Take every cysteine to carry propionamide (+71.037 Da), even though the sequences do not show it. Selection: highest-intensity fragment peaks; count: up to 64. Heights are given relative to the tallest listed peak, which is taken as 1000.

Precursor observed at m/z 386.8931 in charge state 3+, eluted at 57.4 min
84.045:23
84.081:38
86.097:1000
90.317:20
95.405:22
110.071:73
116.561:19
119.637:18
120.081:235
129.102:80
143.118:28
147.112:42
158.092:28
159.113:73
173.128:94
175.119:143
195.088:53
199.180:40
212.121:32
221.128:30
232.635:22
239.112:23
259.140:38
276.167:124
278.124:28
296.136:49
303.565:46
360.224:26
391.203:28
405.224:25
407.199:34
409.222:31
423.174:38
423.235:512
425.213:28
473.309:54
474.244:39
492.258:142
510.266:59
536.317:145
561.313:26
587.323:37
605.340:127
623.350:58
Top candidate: GHTLTLIFTR (confidence 0.99)
Modifications: none
Share of listed intensity explained: 76%
Cleavages seen: 8 of 9
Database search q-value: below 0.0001
Organism: Bos taurus
Precursor neutral mass: 1157.657 Da
Annotation:
84.045:23 (n/a)
84.081:38 (n/a)
86.097:1000 (immonium L/I)
90.317:20 (n/a)
95.405:22 (n/a)
110.071:73 (immonium H)
116.561:19 (n/a)
119.637:18 (n/a)
120.081:235 (immonium F)
129.102:80 (n/a)
143.118:28 (n/a)
147.112:42 (n/a)
158.092:28 (y1-NH3)
159.113:73 (n/a)
173.128:94 (n/a)
175.119:143 (y1)
195.088:53 (b2)
199.180:40 (n/a)
212.121:32 (y3++)
221.128:30 (n/a)
232.635:22 (n/a)
239.112:23 (int(HT))
259.140:38 (y2-NH3)
276.167:124 (y2)
278.124:28 (b3-H2O)
296.136:49 (b3)
303.565:46 (n/a)
360.224:26 (n/a)
391.203:28 (n/a)
405.224:25 (y3-H2O)
407.199:34 (n/a)
409.222:31 (b4)
423.174:38 (n/a)
423.235:512 (y3)
425.213:28 (n/a)
473.309:54 (n/a)
474.244:39 (n/a)
492.258:142 (b5-H2O)
510.266:59 (b5)
536.317:145 (y4)
561.313:26 (n/a)
587.323:37 (n/a)
605.340:127 (b6-H2O)
623.350:58 (b6)

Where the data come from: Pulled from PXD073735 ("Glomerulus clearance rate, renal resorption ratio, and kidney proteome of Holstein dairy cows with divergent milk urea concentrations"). The biological source of the sample is Bos taurus. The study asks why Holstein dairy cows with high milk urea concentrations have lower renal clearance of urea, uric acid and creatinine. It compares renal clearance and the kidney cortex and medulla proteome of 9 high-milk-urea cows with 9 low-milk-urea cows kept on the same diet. Proteins were proteolysed with trypsin. The spectra were recorded on Q Exactive HF.